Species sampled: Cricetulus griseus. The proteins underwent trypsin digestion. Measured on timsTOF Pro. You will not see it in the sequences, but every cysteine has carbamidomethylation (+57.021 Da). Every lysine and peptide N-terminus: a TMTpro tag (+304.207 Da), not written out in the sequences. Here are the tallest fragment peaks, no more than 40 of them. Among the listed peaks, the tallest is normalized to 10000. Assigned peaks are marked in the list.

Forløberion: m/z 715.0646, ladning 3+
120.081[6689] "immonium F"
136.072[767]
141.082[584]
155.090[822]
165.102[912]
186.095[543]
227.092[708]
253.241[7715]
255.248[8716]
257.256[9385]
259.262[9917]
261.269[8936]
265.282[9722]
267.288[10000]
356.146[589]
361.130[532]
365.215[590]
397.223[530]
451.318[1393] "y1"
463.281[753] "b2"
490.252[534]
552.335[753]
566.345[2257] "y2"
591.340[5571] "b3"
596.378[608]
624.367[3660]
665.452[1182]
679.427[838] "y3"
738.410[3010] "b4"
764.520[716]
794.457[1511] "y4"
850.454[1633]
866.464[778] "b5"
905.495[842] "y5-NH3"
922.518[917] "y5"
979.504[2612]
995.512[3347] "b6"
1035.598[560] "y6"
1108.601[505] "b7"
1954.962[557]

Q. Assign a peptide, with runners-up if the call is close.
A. SAQFQELLQDLDK [0.99]
Likely also present: TFAPEEISAMVLTK (3+), giving 624.37 -> b3, 665.45 -> y3, 764.52 -> y4, 979.50 -> b6